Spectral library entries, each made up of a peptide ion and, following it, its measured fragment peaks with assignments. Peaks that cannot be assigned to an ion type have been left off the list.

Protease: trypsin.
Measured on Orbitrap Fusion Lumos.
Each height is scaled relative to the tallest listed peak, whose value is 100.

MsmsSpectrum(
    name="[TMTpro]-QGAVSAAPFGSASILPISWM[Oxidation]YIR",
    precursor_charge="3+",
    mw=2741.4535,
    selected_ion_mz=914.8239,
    mz_values=[217.13, 245.13, 302.15, 389.18, 433.27, 490.29, 541.28, 547.25, 561.33, 632.40, 660.40, 729.42, 747.43, 790.47, 800.46, 807.41, 818.47, 861.51, 871.41, 889.50, 984.50, 1017.55, 1081.54, 1130.63, 1133.63, 1194.63, 1243.71, 1307.70, 1330.74, 1331.75, 1394.75, 1401.79, 1417.73, 1545.84, 1609.84, 1789.95],
    intensity_values=[8, 6, 13, 7, 5, 4, 3, 3, 15, 2, 19, 9, 12, 3, 8, 5, 29, 4, 8, 100, 2, 47, 37, 16, 4, 9, 4, 3, 5, 6, 4, 2, 4, 2, 3, 2],
    ann=["internal-PF-CO", "internal-PF", "internal-PFG", "internal-PFGS", "b1", "b2", "y8 2+", "internal-PFGSAS", "b3", "a4", "b4", "b5-H2O", "b5", "a6", "b6-H2O", "y6-CH4SO", "b6", "a7", "y6", "b7", "y7", "y8-CH4SO", "y8", "y9-CH4SO", "b9", "y9", "y10-CH4SO", "y10", "y11-CH4SO", "y11-CH4SO isotope", "y11", "y12-CH4SO", "b13-H2O", "y14-CH4SO", "y14", "y16-CH4SO"]
)
Match confidence: high, 99%

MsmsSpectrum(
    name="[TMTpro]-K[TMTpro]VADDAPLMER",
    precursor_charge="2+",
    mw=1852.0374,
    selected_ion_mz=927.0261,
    mz_values=[175.12, 645.34, 709.93, 716.38, 737.51, 831.40, 918.50, 1017.47, 1022.65, 1137.69, 1208.72],
    intensity_values=[8, 10, 8, 100, 15, 32, 14, 10, 12, 30, 10],
    ann=["y1", "y5", "b8 2+", "y6", "b1", "y7", "prec-NH3 2+", "y9", "b4", "b5", "b6"]
)
Match confidence: high, 99%

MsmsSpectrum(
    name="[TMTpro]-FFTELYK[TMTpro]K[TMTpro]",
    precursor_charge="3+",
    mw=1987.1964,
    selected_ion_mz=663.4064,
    mz_values=[305.21, 424.29, 451.32, 452.28, 523.85, 580.39, 599.35, 695.43, 700.40, 768.97, 769.46, 829.44, 883.62, 942.52, 1046.68, 1105.59, 1159.75],
    intensity_values=[53, 31, 100, 68, 13, 13, 30, 21, 26, 24, 33, 49, 18, 43, 16, 22, 10],
    ann=["cleaved tag", "a1", "y1", "b1", "y3 2+", "y4 2+", "b2", "y6 2+", "b3", "y7 2+", "y7 2+ isotope", "b4", "y2", "b5", "y3", "b6", "y4"]
)
Match confidence: high, 99%

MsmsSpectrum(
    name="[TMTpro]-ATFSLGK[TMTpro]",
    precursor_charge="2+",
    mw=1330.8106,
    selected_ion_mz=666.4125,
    mz_values=[305.21, 348.26, 376.25, 449.30, 451.32, 459.29, 477.30, 508.34, 596.37, 606.36, 621.43, 624.37, 657.41, 683.40, 693.39, 708.46, 711.40, 796.49, 806.47, 824.48, 855.53, 881.50, 956.57],
    intensity_values=[50, 31, 100, 5, 76, 8, 60, 100, 20, 15, 44, 57, 22, 13, 19, 81, 80, 14, 22, 59, 50, 32, 61],
    ann=["cleaved tag", "a1", "b1", "a2", "y1", "b2-H2O", "b2", "y2", "a3", "b3-H2O", "y3", "b3", "prec-H2O 2+", "a4", "b4-H2O", "y4", "b4", "a5", "b5-H2O", "b5", "y5", "b6", "y6"]
)
Match confidence: high, 99%

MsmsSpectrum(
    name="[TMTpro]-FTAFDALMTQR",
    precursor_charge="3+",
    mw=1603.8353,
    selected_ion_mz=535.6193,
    mz_values=[120.08, 305.22, 404.22, 424.29, 452.28, 553.33, 606.36, 624.37, 648.35, 719.39, 771.43, 834.41, 886.46, 957.50],
    intensity_values=[75, 26, 46, 14, 34, 56, 16, 100, 33, 42, 21, 30, 46, 12],
    ann=["F immonium", "cleaved tag", "y3", "a1", "b1", "b2", "b3-H2O", "b3", "y5", "y6", "b4", "y7", "b5", "b6"]
)
Match confidence: high, 99%

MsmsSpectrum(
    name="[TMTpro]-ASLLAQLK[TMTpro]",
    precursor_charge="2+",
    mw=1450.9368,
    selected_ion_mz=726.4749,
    mz_values=[305.21, 348.26, 376.25, 451.32, 463.28, 548.38, 558.36, 564.40, 576.37, 689.45, 692.46, 760.49, 763.50, 876.58, 888.55, 1001.64, 1076.69],
    intensity_values=[42, 15, 47, 100, 33, 23, 9, 52, 58, 68, 34, 63, 48, 30, 52, 24, 29],
    ann=["cleaved tag", "a1", "b1", "y1", "b2", "a3", "b3-H2O", "y2", "b3", "b4", "y3", "b5", "y4", "y5", "b6", "b7", "y7"]
)
Match confidence: high, 99%